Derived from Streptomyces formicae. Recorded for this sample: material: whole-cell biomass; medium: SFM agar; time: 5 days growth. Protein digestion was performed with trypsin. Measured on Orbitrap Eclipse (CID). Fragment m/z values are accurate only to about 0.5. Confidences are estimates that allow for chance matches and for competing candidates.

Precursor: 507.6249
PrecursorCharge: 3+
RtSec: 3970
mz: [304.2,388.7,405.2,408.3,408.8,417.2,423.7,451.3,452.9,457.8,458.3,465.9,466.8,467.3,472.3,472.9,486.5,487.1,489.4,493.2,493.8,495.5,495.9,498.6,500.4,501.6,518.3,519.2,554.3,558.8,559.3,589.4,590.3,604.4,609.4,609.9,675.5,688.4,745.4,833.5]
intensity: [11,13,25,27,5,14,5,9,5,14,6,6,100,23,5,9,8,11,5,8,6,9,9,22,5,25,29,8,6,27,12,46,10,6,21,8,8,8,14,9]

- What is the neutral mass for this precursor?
  It comes to 1519.853 Da, via (m/z − 1.00728) × 3.

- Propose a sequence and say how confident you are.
  (tmtpro)-GLEATGVALTER - 0.99

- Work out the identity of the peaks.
  304.2  y2
405.2  y3
408.3  b6-H2O++
417.2  b6++
423.7  y8++
457.8  b7-H2O++
466.8  b7++
500.4  y4-H2O
518.3  y4
519.2  y4 iso1
558.8  b9++
589.4  y5
590.3  y5 iso1
604.4  b3
609.4  b10++
675.5  b4
688.4  y6
745.4  y7
833.5  b6

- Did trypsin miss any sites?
  None.

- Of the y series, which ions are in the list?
  y2, y3, y4, y5, y6, y7 and y8.

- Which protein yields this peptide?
  Dihydrolipoyl dehydrogenase (KY5_0322, A0A291Q0T0), residues 281 to 292.

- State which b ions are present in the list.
  b3, b4, b6, b7, b9 and b10.